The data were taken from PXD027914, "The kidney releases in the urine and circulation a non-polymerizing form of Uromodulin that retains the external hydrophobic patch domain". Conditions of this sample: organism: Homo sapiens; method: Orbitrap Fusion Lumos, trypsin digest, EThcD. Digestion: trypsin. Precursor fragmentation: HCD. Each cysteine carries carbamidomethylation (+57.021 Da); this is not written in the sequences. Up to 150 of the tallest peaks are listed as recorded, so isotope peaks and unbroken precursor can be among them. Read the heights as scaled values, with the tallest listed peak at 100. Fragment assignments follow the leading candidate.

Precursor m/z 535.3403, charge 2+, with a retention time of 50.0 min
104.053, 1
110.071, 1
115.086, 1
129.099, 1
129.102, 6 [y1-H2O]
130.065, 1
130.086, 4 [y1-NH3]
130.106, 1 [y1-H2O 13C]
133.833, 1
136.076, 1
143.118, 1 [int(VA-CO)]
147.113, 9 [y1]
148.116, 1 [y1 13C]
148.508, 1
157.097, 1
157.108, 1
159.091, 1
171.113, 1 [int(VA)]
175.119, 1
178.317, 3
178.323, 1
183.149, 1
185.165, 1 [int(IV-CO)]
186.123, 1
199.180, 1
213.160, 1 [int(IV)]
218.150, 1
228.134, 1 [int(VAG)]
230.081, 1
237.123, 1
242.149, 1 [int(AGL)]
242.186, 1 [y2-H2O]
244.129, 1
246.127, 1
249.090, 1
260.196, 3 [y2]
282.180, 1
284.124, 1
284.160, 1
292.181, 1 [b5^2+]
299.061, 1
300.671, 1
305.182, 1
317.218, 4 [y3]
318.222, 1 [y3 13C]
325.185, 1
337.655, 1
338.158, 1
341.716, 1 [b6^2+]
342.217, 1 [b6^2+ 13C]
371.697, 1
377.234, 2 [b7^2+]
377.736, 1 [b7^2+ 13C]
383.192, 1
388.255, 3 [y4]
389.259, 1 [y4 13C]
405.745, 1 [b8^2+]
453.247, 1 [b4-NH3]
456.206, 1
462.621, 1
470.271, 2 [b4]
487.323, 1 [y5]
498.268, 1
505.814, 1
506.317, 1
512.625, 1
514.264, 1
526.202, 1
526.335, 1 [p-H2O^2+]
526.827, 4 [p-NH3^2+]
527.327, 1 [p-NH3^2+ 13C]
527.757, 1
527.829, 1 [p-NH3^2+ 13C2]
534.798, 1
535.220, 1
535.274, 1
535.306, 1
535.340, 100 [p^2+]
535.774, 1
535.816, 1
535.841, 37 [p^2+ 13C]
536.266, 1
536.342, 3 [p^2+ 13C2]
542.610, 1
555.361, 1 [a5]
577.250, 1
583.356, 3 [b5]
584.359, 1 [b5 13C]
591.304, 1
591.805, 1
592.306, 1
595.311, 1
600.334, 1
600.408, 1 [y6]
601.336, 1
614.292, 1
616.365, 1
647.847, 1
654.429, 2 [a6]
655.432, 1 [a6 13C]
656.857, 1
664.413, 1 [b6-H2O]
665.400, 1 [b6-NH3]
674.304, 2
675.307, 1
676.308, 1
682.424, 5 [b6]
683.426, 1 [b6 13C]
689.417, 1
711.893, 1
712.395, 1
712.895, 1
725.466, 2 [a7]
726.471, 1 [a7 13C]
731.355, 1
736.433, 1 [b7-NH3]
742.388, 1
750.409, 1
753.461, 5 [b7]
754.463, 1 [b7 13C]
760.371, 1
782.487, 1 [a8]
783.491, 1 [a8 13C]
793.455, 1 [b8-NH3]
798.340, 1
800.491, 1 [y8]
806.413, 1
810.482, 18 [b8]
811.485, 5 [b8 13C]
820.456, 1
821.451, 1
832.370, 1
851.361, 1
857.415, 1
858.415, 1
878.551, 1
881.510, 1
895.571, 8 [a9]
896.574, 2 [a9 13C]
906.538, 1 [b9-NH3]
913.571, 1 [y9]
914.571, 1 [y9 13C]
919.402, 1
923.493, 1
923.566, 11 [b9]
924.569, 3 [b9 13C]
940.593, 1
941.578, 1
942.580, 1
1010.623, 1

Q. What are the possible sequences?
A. {"RLAEIVAGLK": "99%"}

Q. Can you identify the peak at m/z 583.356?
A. The m/z 583.356 peak is b5, meaning the first 5 residues (RLAEI), charge 1+.

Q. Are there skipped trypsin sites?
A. The peptide has 1, after R1.

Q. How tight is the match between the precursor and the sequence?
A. The error is +0.5 ppm relative to the theoretical m/z of 535.3400.